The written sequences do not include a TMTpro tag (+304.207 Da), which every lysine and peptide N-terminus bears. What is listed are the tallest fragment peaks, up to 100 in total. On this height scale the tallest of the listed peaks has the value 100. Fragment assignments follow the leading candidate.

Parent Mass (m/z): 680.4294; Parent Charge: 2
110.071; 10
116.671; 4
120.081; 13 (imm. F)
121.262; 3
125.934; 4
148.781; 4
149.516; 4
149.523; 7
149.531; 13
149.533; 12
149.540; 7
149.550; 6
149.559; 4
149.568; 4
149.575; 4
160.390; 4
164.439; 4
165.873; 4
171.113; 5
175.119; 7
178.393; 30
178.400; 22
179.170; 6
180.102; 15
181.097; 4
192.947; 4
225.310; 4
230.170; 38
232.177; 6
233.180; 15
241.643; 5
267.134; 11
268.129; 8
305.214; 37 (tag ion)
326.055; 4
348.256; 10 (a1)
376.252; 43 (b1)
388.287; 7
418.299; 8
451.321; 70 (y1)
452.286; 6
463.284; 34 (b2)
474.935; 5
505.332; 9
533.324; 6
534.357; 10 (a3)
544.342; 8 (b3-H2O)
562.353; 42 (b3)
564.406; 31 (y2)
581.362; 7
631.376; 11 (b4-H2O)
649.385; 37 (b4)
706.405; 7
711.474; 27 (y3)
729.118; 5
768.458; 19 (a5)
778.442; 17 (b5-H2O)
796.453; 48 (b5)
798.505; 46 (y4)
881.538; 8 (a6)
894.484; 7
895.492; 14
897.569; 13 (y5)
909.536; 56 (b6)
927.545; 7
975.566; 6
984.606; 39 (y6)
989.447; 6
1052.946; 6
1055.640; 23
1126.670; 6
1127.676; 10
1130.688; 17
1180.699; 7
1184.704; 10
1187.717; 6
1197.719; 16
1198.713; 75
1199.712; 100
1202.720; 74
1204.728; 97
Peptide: ASVSFLK
Confidence: firm
Mods: only the fixed ones; Molecular formula: C51[13C]14H108N10[15N]4O16; Theoretical neutral mass: 1358.8419 Da; Bonds covered: 6 of 6; Source protein: Thiamine transporter (THI7, Q05998); Residues: 22-28; Organism: Saccharomyces cerevisiae; Observed mass: 1358.844 Da; Order not fixed by the main ion series: none

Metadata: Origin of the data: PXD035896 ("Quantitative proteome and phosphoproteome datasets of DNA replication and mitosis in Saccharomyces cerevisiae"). Source organism: Saccharomyces cerevisiae. Cells harvested by centrifugation, rinsed with 20% TCA, digested, TMT-labelled and multiplexed; proteome and phosphopeptide-enriched fractions analysed on Orbitrap Fusion Lumos and Orbitrap Eclipse. The sample: strain: W303; material: cells; genotype: wild type; medium: YEPD (yeast extract, peptone, glucose); method: TMT isobaric labelling. The proteins had been digested by trypsin. The method of fragmentation was HCD.